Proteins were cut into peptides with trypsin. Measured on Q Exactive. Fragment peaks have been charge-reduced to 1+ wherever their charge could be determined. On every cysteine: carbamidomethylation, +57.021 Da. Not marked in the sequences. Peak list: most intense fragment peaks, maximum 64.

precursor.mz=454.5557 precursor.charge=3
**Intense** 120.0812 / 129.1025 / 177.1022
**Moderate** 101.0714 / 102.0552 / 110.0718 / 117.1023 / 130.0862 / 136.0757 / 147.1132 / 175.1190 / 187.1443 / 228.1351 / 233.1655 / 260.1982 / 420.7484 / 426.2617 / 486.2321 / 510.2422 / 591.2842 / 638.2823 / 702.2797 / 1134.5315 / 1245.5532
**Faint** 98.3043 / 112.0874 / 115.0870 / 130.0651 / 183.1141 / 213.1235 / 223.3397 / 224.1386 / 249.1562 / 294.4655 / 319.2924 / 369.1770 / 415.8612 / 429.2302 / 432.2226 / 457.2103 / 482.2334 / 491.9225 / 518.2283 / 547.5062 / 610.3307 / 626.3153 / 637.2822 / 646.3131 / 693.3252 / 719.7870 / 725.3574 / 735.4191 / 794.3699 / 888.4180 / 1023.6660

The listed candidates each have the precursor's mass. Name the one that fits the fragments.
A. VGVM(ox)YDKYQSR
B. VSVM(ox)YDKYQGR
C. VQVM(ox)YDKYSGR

C; VQVM(ox)YDKYSGR. Number of matched b and y ions: 1 for A, 1 for B and 8 for C.

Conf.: very high
Annotation:
ion	m/z
imm Q	101.0714
imm R-17	112.0874
imm Y	136.0757
y1	175.1190
b2	228.1351
b4-17	457.2103
y4	482.2334
y8-64^2	486.2321
y8^2	518.2283
y5	610.3307
y6	725.3574
y7	888.4180
y9	1134.5315
y10-17	1245.5532